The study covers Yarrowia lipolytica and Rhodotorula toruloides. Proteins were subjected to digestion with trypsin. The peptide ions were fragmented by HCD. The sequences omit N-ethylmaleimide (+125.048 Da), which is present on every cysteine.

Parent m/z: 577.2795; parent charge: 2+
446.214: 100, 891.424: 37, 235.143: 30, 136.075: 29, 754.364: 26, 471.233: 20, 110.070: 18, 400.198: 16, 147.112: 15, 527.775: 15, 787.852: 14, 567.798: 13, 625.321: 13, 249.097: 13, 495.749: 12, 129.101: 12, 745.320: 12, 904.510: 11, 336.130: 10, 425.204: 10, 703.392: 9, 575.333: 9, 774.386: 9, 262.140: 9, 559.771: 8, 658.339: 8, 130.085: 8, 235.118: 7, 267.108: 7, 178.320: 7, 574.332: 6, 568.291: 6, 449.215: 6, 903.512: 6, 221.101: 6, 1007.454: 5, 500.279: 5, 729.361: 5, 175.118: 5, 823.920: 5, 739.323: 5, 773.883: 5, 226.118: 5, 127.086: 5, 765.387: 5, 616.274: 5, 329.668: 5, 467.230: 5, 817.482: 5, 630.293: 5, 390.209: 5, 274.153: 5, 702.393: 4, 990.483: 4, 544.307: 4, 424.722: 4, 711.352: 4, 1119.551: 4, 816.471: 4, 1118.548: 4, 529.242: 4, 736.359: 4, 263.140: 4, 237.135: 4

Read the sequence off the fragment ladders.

For precursor m/z 577.2795 and charge 2+: neutral mass 1152.544 Da.

y series, read from the C-terminus, starting from water plus a proton (19.018):
y1 147.112: +128.094 = K
y2 262.140: +115.028 = D
y3 425.204: +163.064 = Y
y5 625.321: +200.117 = tentatively L/I + S, or T + V, order unknown
y6 754.364: +129.043 = E
y7 891.424: +137.060 = H
y8 990.483: +99.059 = V
Whole peptide (MH+) minus the last y ion: 163.07 = Y

Beginning at a proton (1.007), read the b ions from the N-terminus:
b2 263.140: +262.133 = tentatively V + Y, order unknown
b3 400.198: +137.058 = H
b4 529.242: +129.044 = E
b5 616.274: +87.032 = S
b6 729.361: +113.087 = L/I
b8 1007.454: +278.093 = tentatively D + Y, or F + M, or M + M(+15.99), order unknown
MH+ - H2O - last b ion: 128.09 = K

Assigned peptide YVHESIYDK, theoretical mass 1152.545 Da. Note that the steps do not separate L from I.

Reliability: 99%
Peak assignments: imm. H = 110.070 | y1-H2O+ = 129.101 | y1-NH3+ = 130.085 | imm. Y = 136.075 | y1+ = 147.112 | a2+ = 235.143 | internal VH = 237.135 | internal HE-H2O = 249.097 | y2+ = 262.140 | b2+ = 263.140 | internal HE = 267.108 | b3+ = 400.198 | y3+ = 425.204 | y7++ = 446.214 | y8++ = 495.749 | b4+ = 529.242 | b5+ = 616.274 | y5+ = 625.321 | b6-H2O+ = 711.352 | b6+ = 729.361 | y6-H2O+ = 736.359 | y6+ = 754.364 | y7+ = 891.424 | y8+ = 990.483 | b8+ = 1007.454